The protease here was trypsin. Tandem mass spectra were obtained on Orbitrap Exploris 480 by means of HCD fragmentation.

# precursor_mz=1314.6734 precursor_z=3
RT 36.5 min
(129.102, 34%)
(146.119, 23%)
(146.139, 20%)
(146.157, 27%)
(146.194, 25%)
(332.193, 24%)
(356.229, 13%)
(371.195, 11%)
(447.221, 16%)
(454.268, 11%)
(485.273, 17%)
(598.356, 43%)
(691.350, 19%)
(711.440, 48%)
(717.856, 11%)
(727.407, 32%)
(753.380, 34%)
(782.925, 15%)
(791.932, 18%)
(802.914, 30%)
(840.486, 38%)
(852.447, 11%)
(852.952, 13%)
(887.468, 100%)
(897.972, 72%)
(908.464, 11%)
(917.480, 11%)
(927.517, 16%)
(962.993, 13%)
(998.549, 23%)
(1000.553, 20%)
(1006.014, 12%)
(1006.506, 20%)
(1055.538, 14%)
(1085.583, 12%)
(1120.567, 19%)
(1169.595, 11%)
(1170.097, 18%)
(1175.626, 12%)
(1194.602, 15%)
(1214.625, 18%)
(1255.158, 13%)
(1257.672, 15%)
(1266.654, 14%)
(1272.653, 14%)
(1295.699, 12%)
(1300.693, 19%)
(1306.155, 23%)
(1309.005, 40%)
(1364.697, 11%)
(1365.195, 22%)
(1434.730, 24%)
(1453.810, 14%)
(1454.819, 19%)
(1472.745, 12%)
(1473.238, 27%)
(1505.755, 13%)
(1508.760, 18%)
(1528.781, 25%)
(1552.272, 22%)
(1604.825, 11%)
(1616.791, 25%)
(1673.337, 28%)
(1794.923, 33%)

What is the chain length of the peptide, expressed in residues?
It contains 36 residues.

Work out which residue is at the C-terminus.
It is lysine (K).

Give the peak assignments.
y(3) +NAK = 332.193; y(4) +D = 447.221; y(6) +ML = 691.350; y(8) +PV = 887.468; y(9) +I = 1000.553; y(13) = 1453.810; y(13)(2+) = 727.407; y(14)(2+) +E = 791.932; y(16) +PD = 1794.923; y(16)(2+) = 897.972; y(18)(2+) +SE = 1006.014; y(19)(2+) +V = 1055.538; y(21)(2+) +VE = 1169.595; y(25)(2+) = 1364.697; y(27)(2+) +SE = 1472.745; b(3) +KVQ = 356.229; b(4) +E = 485.273; b(5) +I = 598.356; b(6) +I = 711.440; b(7) +E = 840.486; b(8) +S = 927.517; b(9) +A = 998.549; b(10) +S = 1085.583; b(11) +E = 1214.625; b(13) +GY = 1434.730; b(13)(2+) = 717.856; b(14) +A = 1505.755; b(14)(2+) = 753.380; b(15) +V = 1604.825; b(15)(2+) = 802.914; b(16)(2+) +V = 852.447; y(1)-H2O = 129.102; y(14)-H2O(2+) = 782.925; b(17)-NH3(2+) = 908.464; prec-NH3(3+) = 1309.005; internal QEI = 371.195; internal PVEK = 454.268; b(16)(2+) M+1 = 852.952; y(21)(2+) M+1 = 1170.097; y(25)(2+) M+1 = 1365.195; y(13) M+1 = 1454.819; y(27)(2+) M+1 = 1473.238

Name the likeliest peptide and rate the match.
KVQEIIESASEGYAVVEVSEPDEPVEKIPVMLDNAK (99%)

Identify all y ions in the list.
y3, y4, y6, y8, y9, y13, y14, y16, y18, y19, y21, y25 and y27.

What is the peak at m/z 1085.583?
m/z 1085.583 = b(10); the first 10 residues (KVQEIIESAS), charge 1+.